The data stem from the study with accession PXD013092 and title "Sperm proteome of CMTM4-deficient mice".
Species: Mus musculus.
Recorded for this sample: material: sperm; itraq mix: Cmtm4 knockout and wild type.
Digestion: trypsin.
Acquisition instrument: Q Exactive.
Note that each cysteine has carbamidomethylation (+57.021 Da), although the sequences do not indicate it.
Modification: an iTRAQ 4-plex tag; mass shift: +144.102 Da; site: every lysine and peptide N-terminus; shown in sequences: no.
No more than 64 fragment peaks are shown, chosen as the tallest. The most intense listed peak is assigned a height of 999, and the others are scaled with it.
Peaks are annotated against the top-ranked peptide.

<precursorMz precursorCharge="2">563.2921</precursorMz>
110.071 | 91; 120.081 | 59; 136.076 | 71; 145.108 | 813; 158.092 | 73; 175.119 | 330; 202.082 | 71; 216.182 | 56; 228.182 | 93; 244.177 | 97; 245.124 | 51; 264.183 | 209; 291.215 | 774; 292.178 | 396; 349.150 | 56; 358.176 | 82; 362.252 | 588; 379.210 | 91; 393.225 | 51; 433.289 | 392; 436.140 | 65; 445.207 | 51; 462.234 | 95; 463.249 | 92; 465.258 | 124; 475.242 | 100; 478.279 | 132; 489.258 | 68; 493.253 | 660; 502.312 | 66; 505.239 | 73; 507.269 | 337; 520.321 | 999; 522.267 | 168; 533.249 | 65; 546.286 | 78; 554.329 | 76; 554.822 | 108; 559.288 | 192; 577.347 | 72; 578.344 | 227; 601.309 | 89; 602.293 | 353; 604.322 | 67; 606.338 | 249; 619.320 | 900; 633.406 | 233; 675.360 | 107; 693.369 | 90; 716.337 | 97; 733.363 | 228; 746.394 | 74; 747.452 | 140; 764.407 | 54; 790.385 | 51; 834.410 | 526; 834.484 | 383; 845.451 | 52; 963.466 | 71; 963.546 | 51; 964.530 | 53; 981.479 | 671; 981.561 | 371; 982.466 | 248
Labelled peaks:
y1 +R	175.12
y4 +PYS	522.27
y5 +P	619.32
y6 +N	733.36
y7 +T	834.41
b1 +F	292.18
b2 +T	393.23
b3 +N	507.27
b4 +P	604.32
y1-NH3	158.09
y2-NH3	245.12
y4-NH3	505.24
y5-H2O	601.31
y5-NH3	602.29
y6-NH3	716.34
y6-H2O^2	358.18
b3-H2O	489.26
a1	264.18
PPYS internal	445.21
Imm-F	120.08
Imm-Y	136.08
cleaved tag	145.11
Top candidate: FTNPPYSR
Confidence in the match: confident
Molecular formula: C49[13C]3H76N13[15N]O14 | Matched intensity: 38% | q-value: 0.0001 | Protein: Sperm head and tail associated protein (Nsun4, C4P6S0) | Species: Mus musculus | Order not fixed by the main ion series: P5-S7